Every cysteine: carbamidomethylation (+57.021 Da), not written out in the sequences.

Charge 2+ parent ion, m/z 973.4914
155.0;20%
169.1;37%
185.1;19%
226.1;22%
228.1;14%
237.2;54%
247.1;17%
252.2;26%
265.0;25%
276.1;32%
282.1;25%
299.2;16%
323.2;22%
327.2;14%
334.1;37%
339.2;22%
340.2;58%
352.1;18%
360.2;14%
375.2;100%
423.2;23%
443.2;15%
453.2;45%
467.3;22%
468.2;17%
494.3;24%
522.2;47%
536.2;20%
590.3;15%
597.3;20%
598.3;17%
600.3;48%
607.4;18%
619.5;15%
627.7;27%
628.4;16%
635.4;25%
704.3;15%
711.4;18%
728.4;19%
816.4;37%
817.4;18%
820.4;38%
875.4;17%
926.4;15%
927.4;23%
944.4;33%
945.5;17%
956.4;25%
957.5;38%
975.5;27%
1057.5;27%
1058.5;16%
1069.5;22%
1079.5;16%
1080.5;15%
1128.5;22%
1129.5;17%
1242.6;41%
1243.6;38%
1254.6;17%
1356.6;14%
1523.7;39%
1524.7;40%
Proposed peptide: TYSAPAINAIQGGSFESPK(+8.01)
Estimated probability: 99%
Competing matches: none
Modified residues: a heavy SILAC label on K19
Monoisotopic mass: 1944.9673 Da
Mass error: +0.5 ppm
Explained intensity: 40%
Observed mass: 1944.968 Da
Order not fixed by the main ion series: T1-Y2, P5-I7, G12-F15
Explained peaks: a2 237.2, y12 1242.6, y15 M+1 1524.7, y15 1523.7, y12 M+1 1243.6, b3-H2O 334.1, y8 816.4, y9 944.4, y10 1057.5, y2 252.2, b2 265.0, y9-NH3 927.4, b4 423.2, y11 1128.5, y3 339.2, y1 155.0, y5-H2O 597.3, y8 M+1 817.4, b3 352.1, y4 468.2, y9 M+1 945.5, b2-H2O 247.1, y11 M+1 1129.5, y10 M+1 1058.5, y9-H2O 926.4, b7 704.3

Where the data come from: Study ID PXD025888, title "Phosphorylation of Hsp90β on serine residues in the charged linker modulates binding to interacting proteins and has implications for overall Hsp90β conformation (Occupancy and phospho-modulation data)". The sample was taken from Homo sapiens. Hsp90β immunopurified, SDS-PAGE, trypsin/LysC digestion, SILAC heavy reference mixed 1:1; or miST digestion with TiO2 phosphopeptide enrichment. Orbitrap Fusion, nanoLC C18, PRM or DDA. The instrument was Orbitrap Fusion. Fragments were measured at unit resolution, so match them within 0.5 m/z.